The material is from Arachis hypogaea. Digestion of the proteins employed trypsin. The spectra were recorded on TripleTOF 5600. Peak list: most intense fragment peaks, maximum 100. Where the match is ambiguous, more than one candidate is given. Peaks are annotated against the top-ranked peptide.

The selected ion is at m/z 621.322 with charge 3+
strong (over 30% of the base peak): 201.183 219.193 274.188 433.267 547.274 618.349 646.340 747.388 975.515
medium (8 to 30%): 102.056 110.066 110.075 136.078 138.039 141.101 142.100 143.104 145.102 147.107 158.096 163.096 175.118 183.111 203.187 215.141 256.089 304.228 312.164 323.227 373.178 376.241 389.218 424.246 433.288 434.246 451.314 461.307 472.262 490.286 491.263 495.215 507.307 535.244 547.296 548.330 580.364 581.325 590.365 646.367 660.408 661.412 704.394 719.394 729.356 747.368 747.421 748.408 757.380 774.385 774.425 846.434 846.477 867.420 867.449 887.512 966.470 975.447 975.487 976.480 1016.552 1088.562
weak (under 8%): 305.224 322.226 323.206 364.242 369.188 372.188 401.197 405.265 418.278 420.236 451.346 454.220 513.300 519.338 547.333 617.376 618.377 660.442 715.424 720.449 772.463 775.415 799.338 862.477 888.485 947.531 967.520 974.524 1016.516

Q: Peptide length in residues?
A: 14 residues long.

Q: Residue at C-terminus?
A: Arginine, written R.

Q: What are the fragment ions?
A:
* 102.06 = imm E
* 175.12 = y1
* 274.19 = y2
* 372.19 = y3-NH3
* 389.22 = y3
* 433.27 = b1
* 490.29 = b2
* 547.27 = y5
* 590.37 = a3
* 618.35 = b3
* 646.34 = y6
* 719.39 = a4
* 747.39 = b4
* 757.38 = y7-NH3
* 774.43 = y7
* 846.48 = b5
* 887.51 = y8
* 975.52 = b6
* 1016.55 = y9

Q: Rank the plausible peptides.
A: [iTRAQ8plex]-QGQEVELQVGTDVR
Confidence: firm, 99%
Close rivals: n/a

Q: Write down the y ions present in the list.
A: y1, y2, y3, y5, y6, y7, y8 and y9.

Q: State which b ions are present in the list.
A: b1, b2, b3, b4, b5 and b6.

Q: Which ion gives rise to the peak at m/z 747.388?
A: The peak at m/z 747.388 belongs to b4, i.e. the first 4 residues (QGQE), charge 1+.

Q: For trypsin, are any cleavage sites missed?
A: Missed cleavages: none.